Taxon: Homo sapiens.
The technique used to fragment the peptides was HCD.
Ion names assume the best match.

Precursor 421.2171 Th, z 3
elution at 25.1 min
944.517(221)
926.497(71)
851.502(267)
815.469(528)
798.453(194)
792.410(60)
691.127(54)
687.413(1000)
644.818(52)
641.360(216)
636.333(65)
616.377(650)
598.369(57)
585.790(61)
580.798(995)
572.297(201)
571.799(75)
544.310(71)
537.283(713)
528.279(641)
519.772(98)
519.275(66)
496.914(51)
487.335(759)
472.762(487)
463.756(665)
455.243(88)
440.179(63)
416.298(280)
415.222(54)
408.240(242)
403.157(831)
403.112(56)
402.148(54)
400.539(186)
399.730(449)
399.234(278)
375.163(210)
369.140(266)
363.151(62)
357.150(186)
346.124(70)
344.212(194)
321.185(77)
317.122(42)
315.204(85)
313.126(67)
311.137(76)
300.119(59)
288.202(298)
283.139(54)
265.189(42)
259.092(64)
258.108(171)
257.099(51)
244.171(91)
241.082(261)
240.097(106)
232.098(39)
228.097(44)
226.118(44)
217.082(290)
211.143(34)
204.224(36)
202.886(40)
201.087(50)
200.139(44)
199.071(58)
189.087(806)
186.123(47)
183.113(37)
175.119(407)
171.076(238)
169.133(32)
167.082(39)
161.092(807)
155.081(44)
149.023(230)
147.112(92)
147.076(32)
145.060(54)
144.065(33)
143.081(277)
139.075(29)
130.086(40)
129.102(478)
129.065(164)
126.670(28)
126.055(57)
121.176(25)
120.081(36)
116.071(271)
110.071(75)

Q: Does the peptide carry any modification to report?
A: No, there is none to report.

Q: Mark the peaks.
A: 687.413 -> y6; 580.798 -> y10^2+; 161.092 -> a2; 189.087 -> b2; 487.335 -> y4; 537.283 -> y9^2+; 463.756 -> y8-H2O^2+; 616.377 -> y5; 528.279 -> y9-H2O^2+; 815.469 -> y7; 472.762 -> y8^2+; 399.730 -> y7-NH3^2+; 288.202 -> y2; 217.082 -> internal SE; 416.298 -> y3; 399.234 -> y7-H2O^2+; 241.082 -> internal EE-H2O; 408.240 -> y7^2+; 171.076 -> b2-H2O; 944.517 -> y8; 344.212 -> y6^2+; 798.453 -> y7-NH3; 258.108 -> internal EQ; 240.097 -> internal EQ-H2O; 244.171 -> y4^2+; 571.799 -> y10-H2O^2+; 926.497 -> y8-H2O; 346.124 -> internal SEE; 259.092 -> internal EE; 300.119 -> b3-H2O; 199.071 -> internal SE-H2O; 598.369 -> y5-H2O; 201.087 -> internal AE; 200.139 -> y3-NH3^2+

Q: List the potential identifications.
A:
- TSEEQAEAKRL, confident

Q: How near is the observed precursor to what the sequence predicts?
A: Since the calculated m/z is 421.2176, the error works out to -1.2 ppm.

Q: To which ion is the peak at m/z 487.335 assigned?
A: The signal at m/z 487.335 is annotated y4: the last 4 residues (AKRL), charge 1+.

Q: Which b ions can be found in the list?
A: b2.